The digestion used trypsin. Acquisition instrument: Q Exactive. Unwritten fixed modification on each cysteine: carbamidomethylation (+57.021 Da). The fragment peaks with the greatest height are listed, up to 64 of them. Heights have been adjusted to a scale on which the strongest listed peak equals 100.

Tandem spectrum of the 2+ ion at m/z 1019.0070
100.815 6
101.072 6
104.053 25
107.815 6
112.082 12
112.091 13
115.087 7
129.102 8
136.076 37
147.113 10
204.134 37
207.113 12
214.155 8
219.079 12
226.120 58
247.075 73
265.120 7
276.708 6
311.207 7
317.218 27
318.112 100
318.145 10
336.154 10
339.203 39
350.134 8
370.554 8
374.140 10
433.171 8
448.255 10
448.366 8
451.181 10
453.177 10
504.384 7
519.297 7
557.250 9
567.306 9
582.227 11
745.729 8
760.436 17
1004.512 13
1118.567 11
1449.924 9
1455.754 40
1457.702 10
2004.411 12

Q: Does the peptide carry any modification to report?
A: Nope.

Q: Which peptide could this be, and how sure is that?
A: MDAYTPQLLDEGLAAMIGK
Probability: 0.99

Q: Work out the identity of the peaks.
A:
147.11  y1
204.13  y2
317.22  y3
448.26  y4
519.30  y5
760.44  y8
1004.51  y10
247.08  b2
318.11  b3
582.23  b5
129.10  y1-H2O
219.08  a2
226.12  PQ internal
265.12  YT internal
318.15  AYT-H2O internal
336.15  AYT internal
339.20  PQL internal
350.13  DAY internal
451.18  DAYT internal
101.07  imm Q
104.05  imm M
136.08  imm Y